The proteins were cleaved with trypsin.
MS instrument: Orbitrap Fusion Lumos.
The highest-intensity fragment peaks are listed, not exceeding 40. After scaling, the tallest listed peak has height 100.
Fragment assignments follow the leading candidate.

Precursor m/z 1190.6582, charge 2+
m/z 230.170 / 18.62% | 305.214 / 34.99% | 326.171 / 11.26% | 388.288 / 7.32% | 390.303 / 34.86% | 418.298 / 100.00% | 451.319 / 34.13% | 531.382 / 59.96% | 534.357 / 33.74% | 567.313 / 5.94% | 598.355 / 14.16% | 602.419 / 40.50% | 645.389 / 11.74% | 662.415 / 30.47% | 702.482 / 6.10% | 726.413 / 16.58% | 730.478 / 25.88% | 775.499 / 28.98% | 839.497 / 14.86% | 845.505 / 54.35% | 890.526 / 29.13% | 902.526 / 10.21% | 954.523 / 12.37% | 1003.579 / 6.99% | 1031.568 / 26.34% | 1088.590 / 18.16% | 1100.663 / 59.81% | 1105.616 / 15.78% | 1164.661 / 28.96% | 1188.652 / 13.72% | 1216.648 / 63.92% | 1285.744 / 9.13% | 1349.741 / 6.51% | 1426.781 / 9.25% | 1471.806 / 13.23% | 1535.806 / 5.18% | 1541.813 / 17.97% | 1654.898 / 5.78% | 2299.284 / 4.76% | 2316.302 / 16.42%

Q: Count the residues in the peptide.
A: 16 amino acid residues.

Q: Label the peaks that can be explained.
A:
y1	451.32
y2	598.36
y3	726.41
y4	839.50
y5	954.52
y7	1164.66
y9	1349.74
y11	1535.81
b1	418.30
b2	531.38
b3	602.42
b4	730.48
b5	845.51
b6	902.53
b7	1031.57
b8	1088.59
b9	1216.65
b11	1426.78
b12	1541.81
b13	1654.90
y2-CH4SO	534.36
y3-CH4SO	662.42
y4-CH4SO	775.50
y5-CH4SO	890.53
y7-CH4SO	1100.66
y9-CH4SO	1285.74
y11-CH4SO	1471.81
a1	390.30
a4	702.48
a7	1003.58
a9	1188.65
int PID	326.17
int PIDIQ	567.31
intact tag	305.21

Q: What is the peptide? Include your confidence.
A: [+304.2071]-ILAQDGEGQPIDIQM[+15.9949]K[+304.2071], 0.99